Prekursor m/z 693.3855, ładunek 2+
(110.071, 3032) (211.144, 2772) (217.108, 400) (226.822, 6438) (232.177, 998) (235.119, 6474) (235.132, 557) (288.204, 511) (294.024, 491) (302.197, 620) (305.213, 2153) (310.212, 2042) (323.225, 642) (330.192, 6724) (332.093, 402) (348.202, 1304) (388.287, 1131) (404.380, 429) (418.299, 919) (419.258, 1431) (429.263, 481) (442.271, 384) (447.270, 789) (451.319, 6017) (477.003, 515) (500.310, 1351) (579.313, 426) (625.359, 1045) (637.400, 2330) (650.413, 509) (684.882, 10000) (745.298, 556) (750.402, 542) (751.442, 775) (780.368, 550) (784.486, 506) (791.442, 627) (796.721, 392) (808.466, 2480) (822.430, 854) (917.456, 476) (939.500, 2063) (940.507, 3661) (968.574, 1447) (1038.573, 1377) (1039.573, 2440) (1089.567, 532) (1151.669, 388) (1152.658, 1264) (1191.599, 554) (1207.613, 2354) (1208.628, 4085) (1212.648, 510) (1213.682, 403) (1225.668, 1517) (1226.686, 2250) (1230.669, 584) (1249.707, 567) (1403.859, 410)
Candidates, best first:
- HPLVMGNWK(tmtpro) | 99%
Formula: C58[13C]7H101N15[15N]2O14S | Explained intensity: 43% | Bond coverage: 7 of 8 | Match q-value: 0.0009 | Observed mass: 1384.756 Da
Assigned peaks: 451.32: y1, 637.40: y2, 751.44: y3, 808.47: y4, 939.50: y5, 1038.57: y6, 235.12: b2, 348.20: b3, 447.27: b4, 791.44: y4-NH3, 217.11: b2-H2O, 330.19: b3-H2O, 429.26: b4-H2O, 211.14: int. PL, 310.21: int. PLV, 110.07: imm(H), 305.21: cleaved tag

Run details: Enzymatic digestion was performed using trypsin. The mass spectrometer was Orbitrap Fusion Lumos.